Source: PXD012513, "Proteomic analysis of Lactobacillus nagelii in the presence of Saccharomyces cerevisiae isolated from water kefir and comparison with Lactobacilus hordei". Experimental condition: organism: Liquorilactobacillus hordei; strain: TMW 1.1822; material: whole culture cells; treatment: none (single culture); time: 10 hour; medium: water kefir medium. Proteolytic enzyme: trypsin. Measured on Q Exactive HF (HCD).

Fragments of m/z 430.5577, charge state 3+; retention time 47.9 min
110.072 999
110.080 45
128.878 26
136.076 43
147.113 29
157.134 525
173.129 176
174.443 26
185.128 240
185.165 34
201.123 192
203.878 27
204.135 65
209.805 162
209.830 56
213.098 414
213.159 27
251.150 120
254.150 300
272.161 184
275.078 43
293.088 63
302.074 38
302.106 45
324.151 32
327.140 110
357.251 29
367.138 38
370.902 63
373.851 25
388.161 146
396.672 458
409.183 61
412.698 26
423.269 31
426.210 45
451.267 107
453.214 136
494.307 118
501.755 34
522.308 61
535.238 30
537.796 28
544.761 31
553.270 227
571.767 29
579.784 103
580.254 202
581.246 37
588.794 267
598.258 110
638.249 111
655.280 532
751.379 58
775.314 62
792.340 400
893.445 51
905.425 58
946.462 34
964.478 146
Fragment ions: {"y2": 213.10, "y3": 327.14, "y4": 426.21, "y6": 598.26, "y7": 655.28, "y8": 792.34, "y8++": 396.67, "y9": 905.43, "y9++": 453.21, "y11++": 553.27, "y12++": 588.79, "b2": 185.13, "b3": 272.16, "y4-NH3": 409.18, "y6-H2O": 580.25, "y7-NH3": 638.25, "y8-NH3": 775.31, "y8-NH3++": 388.16, "y11-NH3++": 544.76, "y12-H2O++": 579.78, "b3-H2O": 254.15, "a2": 157.13, "int. SL-CO": 173.13, "int. SL": 201.12, "int. LH": 251.15, "int. HGGD": 367.14, "int. SLLH": 451.27, "imm. H": 110.07}
Peptide: IASLLHGGDVNHG, confident, 99%
Calculated mass: 1288.6524 Da | Error: -0.9 ppm | Cleavages seen: 10 of 12 | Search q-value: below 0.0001 | Source protein: Energy-coupling factor transporter ATP-binding protein EcfA2 (BSQ49_01690, A0A3Q8CAL7) | Protein positions: 279-291 | Taxon: Liquorilactobacillus hordei | Precursor neutral mass: 1288.651 Da